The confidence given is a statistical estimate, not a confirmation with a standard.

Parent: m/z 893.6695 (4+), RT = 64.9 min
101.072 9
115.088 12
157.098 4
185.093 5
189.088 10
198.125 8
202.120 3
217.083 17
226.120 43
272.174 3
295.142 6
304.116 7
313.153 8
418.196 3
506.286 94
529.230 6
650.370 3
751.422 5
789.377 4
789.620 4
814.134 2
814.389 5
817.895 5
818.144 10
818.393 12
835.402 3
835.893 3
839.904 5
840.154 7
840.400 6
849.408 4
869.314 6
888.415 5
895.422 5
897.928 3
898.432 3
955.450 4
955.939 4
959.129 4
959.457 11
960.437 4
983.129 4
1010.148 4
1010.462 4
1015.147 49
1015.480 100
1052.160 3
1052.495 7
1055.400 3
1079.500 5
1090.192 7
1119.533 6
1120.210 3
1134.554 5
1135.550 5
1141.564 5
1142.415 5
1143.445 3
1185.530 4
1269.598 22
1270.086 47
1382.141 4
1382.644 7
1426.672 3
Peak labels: 272.174 is y2 | 506.286 is y4 | 849.408 is y7 | 1134.554 is y9 | 888.415 is y21+++ | 959.129 is y23+++ | 1015.147 is y25+++ | 1090.192 is y27+++ | 817.895 is y27++++ | 217.083 is b2 | 304.116 is b3 | 529.230 is b5 | 189.088 is a2 | 295.142 is internal-SPQ-H2O | 313.153 is internal-SPQ | 101.072 is immonium Q | 818.144 is y27++++ M+1 | 818.393 is y27++++ M+2 | 959.457 is y23+++ M+1 | 1015.480 is y25+++ M+1 | 1135.550 is y9 M+1
Peptide call: SESPQPAPDWGSQRPFHRFDDVWPMDPHPR
How sure: 90%
Not ruled out: -
Modified residues: none
Share of listed intensity explained: 56%
Measured neutral mass: 3570.649 Da

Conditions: The biological source of the sample is Homo sapiens. Experimental condition: extract: whole proteome; method: triplex SILAC (light/medium/heavy), basic reversed-phase fractionation, Q Exactive; silac mix: light DMSO, medium lenalidomide 1 uM, heavy lenalidomide 10 uM; fraction: 15. Proteolytic enzyme: trypsin. These are HCD spectra.